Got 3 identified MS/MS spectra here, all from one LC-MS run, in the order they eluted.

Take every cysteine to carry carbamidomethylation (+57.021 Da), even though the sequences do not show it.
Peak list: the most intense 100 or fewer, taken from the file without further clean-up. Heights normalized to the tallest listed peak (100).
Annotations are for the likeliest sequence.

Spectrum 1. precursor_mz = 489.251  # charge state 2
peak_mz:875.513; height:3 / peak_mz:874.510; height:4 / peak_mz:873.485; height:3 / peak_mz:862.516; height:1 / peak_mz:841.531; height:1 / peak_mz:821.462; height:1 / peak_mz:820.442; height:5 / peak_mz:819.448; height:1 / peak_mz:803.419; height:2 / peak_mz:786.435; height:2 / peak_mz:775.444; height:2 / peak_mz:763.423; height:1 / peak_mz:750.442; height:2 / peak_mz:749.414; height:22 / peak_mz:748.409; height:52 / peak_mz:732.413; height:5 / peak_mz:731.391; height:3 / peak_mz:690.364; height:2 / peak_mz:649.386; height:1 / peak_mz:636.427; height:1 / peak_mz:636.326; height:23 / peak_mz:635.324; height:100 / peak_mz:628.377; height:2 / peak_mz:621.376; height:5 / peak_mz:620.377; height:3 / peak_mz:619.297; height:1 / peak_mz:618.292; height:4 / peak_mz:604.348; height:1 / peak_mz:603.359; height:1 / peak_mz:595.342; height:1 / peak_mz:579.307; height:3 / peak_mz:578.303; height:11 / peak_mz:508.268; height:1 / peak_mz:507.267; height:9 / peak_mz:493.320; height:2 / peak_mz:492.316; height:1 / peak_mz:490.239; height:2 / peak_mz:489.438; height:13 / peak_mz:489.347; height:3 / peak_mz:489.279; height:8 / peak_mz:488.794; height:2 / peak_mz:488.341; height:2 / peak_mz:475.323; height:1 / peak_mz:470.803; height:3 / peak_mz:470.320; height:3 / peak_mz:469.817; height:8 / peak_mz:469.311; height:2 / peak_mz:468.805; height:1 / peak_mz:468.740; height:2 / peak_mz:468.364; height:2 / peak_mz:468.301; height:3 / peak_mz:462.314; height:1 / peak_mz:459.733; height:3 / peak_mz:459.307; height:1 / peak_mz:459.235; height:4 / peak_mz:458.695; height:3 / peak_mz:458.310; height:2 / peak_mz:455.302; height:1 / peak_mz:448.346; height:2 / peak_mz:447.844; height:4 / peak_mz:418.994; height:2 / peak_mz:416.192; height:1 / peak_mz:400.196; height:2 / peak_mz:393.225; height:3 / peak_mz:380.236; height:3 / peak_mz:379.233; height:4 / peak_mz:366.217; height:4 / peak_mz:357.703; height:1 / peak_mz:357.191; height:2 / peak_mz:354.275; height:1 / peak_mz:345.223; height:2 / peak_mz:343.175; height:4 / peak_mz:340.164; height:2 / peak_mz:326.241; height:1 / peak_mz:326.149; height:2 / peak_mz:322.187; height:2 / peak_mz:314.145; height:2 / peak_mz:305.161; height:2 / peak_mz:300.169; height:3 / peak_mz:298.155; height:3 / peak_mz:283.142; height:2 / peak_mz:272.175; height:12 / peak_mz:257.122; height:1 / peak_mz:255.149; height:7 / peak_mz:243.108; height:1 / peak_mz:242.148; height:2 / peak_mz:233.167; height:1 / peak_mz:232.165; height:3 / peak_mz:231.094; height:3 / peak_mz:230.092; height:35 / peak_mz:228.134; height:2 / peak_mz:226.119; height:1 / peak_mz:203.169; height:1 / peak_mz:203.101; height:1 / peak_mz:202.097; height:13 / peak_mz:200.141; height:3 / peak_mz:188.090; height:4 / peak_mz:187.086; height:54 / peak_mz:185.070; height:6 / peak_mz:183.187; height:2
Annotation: 635.32 [y6], 748.41 [y7], 230.09 [b1], 636.33 [y6 iso1], 749.41 [y7 iso1], 202.10 [a1], 578.30 [y5], 507.27 [y4], 343.18 [b2], 618.29 [y6-17], 393.23 [y3], 231.09 [b1 iso1], 579.31 [y5 iso1], 242.15 [internal-LGA], 400.20 [b3], 314.15 [internal-GANA], 322.19 [y2], 305.16 [y2-17], 508.27 [y4 iso1], 257.12 [internal-ANA], 243.11 [internal-GAN], 203.10 [a1 iso1], 619.30 [y6-17 iso1]
Sequences that fit:
  [+43.0058]-WLGANAFR: 99%

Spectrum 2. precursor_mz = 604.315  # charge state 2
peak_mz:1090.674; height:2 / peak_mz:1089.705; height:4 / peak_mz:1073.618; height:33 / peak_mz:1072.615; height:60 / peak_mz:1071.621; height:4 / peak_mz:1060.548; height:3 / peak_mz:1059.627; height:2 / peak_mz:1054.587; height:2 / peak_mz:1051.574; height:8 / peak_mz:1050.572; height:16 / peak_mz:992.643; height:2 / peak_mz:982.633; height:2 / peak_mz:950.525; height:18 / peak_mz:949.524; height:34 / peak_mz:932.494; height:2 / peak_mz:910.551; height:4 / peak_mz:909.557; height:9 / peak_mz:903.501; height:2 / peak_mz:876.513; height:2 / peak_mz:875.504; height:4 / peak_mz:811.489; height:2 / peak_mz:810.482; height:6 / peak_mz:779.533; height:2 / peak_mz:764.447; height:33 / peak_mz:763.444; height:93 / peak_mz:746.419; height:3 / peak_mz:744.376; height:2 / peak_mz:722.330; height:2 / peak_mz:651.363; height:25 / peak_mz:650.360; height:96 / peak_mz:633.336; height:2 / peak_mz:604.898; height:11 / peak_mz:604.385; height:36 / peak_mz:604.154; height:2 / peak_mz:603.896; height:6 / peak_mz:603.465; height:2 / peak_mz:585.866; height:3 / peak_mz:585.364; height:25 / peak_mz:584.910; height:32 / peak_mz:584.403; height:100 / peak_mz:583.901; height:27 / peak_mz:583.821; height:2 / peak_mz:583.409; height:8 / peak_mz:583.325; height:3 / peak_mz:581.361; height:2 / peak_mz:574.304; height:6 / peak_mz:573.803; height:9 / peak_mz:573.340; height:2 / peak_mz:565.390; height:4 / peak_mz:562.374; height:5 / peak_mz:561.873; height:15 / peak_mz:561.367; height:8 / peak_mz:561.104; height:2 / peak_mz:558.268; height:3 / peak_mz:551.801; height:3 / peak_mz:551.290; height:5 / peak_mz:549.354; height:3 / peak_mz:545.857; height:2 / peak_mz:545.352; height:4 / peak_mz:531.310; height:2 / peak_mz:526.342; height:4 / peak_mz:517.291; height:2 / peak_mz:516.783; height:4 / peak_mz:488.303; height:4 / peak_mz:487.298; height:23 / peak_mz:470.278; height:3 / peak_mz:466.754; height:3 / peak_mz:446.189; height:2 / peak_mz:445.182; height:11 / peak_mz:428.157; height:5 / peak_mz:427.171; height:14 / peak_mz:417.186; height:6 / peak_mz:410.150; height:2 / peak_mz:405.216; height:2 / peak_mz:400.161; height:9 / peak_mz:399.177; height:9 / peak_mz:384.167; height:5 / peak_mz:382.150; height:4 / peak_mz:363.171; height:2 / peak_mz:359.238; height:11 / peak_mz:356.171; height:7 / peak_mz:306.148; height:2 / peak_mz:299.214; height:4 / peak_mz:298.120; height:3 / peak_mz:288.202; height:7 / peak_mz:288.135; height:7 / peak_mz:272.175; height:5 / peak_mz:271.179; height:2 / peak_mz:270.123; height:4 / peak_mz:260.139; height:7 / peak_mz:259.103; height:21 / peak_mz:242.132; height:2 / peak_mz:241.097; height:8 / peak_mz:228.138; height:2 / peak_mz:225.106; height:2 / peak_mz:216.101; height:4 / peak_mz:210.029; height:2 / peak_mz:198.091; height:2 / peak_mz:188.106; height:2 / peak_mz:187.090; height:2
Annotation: 650.36 [y5], 763.44 [y6], 949.52 [y7], 764.45 [y6 iso1], 651.36 [y5 iso1], 487.30 [y4], 259.10 [b2], 950.53 [y7 iso1], 1050.57 [y8], 427.17 [b3-18], 445.18 [b3], 359.24 [y3], 1051.57 [y8 iso1], 288.14 [internal-TW], 288.20 [y2], 260.14 [internal-TW-28], 417.19 [a3], 428.16 [b3-17], 488.30 [y4 iso1], 270.12 [internal-TW-18], 516.78 [y8-18^2], 746.42 [y6-17], 466.75 [y7-17^2], 558.27 [b4], 633.34 [y5-17], 446.19 [b3 iso1], 932.49 [y7-17], 271.18 [y2-17]
Sequences that fit:
  [+43.0058]-NTWLYQALR: 99%

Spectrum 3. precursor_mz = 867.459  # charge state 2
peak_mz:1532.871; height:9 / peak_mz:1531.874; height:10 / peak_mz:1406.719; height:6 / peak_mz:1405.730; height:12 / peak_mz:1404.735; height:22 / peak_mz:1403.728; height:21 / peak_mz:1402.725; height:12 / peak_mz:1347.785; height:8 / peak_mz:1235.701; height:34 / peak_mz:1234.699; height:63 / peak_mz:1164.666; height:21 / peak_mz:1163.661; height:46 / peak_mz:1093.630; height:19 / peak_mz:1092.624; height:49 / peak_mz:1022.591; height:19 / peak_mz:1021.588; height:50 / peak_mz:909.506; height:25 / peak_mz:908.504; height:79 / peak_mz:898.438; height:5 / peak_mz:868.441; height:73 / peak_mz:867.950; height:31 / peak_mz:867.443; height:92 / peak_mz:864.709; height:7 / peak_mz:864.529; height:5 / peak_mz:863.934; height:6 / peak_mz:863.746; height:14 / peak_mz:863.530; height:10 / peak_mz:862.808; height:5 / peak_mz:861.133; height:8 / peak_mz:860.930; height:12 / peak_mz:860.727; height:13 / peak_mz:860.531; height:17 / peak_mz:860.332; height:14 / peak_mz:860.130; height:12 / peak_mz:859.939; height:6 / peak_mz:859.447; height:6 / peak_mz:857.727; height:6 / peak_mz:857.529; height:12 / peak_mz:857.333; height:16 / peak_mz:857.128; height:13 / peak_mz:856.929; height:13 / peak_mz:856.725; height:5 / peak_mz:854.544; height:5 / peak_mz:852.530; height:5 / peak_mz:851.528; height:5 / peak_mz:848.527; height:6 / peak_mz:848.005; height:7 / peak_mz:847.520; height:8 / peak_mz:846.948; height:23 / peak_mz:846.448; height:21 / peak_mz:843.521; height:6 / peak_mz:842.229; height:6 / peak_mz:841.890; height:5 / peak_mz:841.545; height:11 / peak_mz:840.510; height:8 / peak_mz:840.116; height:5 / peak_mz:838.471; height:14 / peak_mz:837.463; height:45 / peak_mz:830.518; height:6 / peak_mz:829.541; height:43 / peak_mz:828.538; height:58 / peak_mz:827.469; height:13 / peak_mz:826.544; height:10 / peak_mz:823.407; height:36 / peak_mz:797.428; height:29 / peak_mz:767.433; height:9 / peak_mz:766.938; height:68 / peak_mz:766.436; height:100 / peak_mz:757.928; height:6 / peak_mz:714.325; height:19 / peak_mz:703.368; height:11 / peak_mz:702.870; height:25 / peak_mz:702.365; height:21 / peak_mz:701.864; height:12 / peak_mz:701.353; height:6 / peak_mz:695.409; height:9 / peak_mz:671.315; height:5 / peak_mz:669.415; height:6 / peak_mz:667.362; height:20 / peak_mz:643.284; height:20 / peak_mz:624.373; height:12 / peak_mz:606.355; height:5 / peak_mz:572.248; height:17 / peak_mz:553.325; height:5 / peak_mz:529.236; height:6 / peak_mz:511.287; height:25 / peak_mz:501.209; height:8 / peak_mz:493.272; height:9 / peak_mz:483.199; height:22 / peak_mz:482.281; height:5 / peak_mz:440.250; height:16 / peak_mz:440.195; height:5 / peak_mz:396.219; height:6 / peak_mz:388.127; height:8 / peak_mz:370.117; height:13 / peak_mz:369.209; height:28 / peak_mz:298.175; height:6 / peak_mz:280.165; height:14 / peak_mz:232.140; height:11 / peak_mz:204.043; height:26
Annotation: 766.44 [y7], 908.50 [y9], 1234.70 [y13], 1021.59 [y10], 1092.62 [y11], 1163.66 [y12], 837.46 [y8], 1235.70 [y13 iso1], 511.29 [internal-PSIAAA], 909.51 [y9 iso1], 1164.67 [y12 iso1], 667.36 [y6], 1093.63 [y11 iso1], 1022.59 [y10 iso1], 440.25 [internal-PSIAA], 280.17 [internal-PSI-18], 838.47 [y8 iso1], 232.14 [y2], 1531.87 [y16], 1532.87 [y16 iso1], 767.43 [y7 iso1], 1347.79 [y14], 298.18 [internal-PSI], 757.93 [y16-17^2], 482.28 [y4]
Sequences that fit:
  [+42.0106]-CPSIAAAIAAVNALHGR: 99%

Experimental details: Species of origin: Homo sapiens. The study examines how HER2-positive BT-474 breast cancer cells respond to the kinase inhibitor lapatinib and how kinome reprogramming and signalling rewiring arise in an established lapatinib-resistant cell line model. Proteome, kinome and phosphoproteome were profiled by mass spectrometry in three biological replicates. Sample details: strain: BT-474; material: cultured breast cancer cells; extract: full proteome, hydrophilic strong anion exchange fractionation; fraction: 3. The proteins underwent trypsin digestion. The spectra were recorded with HCD fragmentation.